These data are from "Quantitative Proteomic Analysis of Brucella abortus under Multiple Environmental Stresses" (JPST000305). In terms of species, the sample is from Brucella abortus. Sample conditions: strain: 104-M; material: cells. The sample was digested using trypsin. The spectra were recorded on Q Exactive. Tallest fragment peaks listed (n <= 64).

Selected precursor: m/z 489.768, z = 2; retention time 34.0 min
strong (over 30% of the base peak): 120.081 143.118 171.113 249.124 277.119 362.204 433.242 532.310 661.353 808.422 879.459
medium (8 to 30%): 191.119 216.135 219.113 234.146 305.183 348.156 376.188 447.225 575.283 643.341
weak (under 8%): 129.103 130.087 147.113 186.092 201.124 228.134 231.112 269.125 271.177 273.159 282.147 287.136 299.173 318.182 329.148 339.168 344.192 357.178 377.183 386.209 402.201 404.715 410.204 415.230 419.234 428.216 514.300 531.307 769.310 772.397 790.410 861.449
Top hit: VAFEVAGASK (near certain)
Mods: none; Calculated monoisotopic mass: 977.5182 Da; Explained intensity: 95%; Cleavages seen: 9 of 9; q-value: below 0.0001; Protein's organism: Brucella abortus; Residues whose order the peaks leave open: none
Labelled peaks:
808.42: y8
120.08: imm. F
532.31: y6
143.12: a2
433.24: y5
661.35: y7
171.11: b2
879.46: y9
277.12: internal-FE
362.20: y4
249.12: internal-FE-CO
234.15: y2
643.34: y7-H2O
191.12: internal-AF-CO
305.18: y3
219.11: internal-AF
447.23: b4
376.19: internal-FEV
348.16: internal-AFE
216.14: y2-H2O
129.10: y1-H2O
404.72: y8^2+
790.41: y8-H2O
318.18: b3
147.11: y1
861.45: y9-H2O
228.13: internal-VAG
287.14: internal-AGAS
130.09: y1-NH3
415.23: y5-H2O
357.18: internal-EVAG
299.17: internal-VAGA
344.19: y4-H2O
514.30: y6-H2O